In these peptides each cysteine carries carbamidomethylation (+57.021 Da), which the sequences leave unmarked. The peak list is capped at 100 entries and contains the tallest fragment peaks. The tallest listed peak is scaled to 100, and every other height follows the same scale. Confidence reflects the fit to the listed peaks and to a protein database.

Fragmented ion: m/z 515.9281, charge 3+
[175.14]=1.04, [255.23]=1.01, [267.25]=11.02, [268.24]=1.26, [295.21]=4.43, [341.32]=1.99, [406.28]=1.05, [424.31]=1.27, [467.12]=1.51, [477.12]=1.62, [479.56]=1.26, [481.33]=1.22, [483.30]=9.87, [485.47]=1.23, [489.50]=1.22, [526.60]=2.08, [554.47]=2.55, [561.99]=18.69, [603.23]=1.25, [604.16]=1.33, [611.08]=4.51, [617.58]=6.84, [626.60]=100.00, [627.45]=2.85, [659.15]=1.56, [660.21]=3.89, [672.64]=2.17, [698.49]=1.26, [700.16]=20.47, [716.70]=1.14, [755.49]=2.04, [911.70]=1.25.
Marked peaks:
- 554.47: y5
- 526.60: y9 2+
- 561.99: y10 2+
- 626.60: y11 2+
- 700.16: y12 2+
- 295.21: b2
- 617.58: y11-H2O 2+
- 267.25: a2
Putative peptide: FFEARPEDVNPPK (0.99)
Modified residues: none
Matched intensity: 77%
Bonds covered: 5 of 12
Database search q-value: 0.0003
Organism: Homo sapiens
Observed mass: 1544.762 Da
Stretches of unproven order: R5-D8, V9-K13

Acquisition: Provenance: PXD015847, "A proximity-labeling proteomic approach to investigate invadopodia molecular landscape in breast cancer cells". Derived from Homo sapiens. Digestion protease: trypsin. Instrument used: LTQ Orbitrap Velos. Fragment masses are of low resolution, good to about 0.5 m/z.